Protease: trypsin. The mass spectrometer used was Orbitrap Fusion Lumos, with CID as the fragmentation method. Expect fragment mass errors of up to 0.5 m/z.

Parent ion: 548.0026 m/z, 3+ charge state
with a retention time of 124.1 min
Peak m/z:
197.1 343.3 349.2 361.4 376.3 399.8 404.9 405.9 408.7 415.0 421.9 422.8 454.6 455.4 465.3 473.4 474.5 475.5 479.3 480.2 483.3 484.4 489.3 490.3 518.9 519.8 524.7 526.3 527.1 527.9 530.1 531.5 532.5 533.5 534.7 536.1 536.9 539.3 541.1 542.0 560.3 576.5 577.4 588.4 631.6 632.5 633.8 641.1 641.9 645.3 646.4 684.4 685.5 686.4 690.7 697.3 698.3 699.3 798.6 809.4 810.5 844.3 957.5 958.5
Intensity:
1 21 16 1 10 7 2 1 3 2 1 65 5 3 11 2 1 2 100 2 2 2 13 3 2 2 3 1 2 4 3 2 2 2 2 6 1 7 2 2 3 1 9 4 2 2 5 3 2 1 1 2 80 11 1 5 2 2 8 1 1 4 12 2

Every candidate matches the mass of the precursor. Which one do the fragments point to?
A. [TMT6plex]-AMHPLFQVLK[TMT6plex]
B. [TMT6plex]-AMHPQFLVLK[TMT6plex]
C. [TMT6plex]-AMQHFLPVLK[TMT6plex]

Answer: C

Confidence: firm, 99%
Matched peaks:
b6++ 479.3
y4 685.5
b5++ 422.8
y4++ 343.3
b4++ 349.2
y2 489.3
b6 957.5
y4 iso1 686.4
y1 376.3
b8++ 577.4
y5 798.6
y5++ 399.8
b4 697.3
b9++ 633.8
b5 844.3
b7++ 527.9
y3 588.4
b3 560.3
y2 iso1 490.3
b6 iso1 958.5
y6++ 473.4
b4 iso1 698.3